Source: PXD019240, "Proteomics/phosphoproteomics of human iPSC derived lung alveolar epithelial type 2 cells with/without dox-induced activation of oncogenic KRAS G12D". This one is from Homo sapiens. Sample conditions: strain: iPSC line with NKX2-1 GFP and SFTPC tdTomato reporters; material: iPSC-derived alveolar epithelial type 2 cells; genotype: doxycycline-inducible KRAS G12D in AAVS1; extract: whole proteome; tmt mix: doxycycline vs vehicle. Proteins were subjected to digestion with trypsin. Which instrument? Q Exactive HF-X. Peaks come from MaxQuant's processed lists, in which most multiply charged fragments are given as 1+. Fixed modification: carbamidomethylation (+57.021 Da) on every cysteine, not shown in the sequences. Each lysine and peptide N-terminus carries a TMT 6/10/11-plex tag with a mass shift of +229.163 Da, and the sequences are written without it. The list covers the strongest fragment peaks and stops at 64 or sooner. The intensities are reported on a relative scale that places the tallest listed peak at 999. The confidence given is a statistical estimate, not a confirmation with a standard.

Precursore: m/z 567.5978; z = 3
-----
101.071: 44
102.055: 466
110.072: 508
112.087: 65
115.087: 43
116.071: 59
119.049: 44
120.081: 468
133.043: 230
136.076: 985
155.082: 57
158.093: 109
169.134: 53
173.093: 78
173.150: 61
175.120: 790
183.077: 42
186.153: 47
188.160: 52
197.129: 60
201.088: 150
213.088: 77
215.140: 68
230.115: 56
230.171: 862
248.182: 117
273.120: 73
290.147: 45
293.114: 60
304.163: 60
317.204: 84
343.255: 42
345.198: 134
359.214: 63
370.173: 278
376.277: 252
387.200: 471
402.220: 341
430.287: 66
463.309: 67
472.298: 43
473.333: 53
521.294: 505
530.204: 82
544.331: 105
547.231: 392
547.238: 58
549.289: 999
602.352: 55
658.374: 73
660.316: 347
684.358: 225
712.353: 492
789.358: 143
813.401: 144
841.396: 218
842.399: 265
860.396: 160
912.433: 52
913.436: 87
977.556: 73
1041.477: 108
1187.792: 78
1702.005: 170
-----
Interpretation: DGFYEAELCPDR
Certainty: very strong, 99%
Mods: only the fixed ones; Explained intensity: 77%; Backbone bonds with an ion: 11 of 11; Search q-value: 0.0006; Measured neutral mass: 1699.772 Da; Order not fixed by the main ion series: none
Interpreted peaks:
549.289: b3
136.076: imm Y
230.171: whole tag
175.120: y1
521.294: a3
712.353: b4
387.200: y3
120.081: imm F
102.055: imm E
547.231: y4
660.316: y5
402.220: b2
370.173: y3-NH3
133.043: imm C(cam)
684.358: a4
841.396: b5
860.396: y7
201.088: EA internal
813.401: a5
789.358: y6
345.198: b1
158.093: y1-NH3
1041.477: b7
317.204: a1
530.204: y4-NH3
173.093: EA-CO internal
213.088: PD internal
273.120: y2-NH3
112.087: imm R-NH3
293.114: YE internal
912.433: b6
290.147: y2
183.077: EA-H2O internal